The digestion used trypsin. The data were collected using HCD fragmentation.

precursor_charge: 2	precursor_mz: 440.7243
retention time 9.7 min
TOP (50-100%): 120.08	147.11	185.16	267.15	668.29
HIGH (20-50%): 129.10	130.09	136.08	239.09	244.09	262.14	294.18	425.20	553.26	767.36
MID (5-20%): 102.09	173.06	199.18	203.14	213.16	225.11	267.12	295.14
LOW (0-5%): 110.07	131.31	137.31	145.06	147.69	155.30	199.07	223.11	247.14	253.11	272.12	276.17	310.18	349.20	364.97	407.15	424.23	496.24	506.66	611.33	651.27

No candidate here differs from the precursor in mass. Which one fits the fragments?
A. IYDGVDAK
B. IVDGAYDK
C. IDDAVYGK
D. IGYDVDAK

Choice B, IVDGAYDK. How many b and y ions match? 2 for A, 8 for B, 2 for C and 2 for D.

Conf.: 0.99
Peak identities: y1-H2O (129.10) | y1-NH3 (130.09) | imm(Y) (136.08) | internal-DG-CO (145.06) | y1 (147.11) | internal-DG (173.06) | a2 (185.16) | b2 (213.16) | internal-DGA (244.09) | y2 (262.14) | internal-VDG (272.12) | b3-H2O (310.18) | internal-DGAY (407.15) | y3 (425.20) | y4 (496.24) | y5 (553.26) | y6-NH3 (651.27) | y6 (668.29) | y7 (767.36)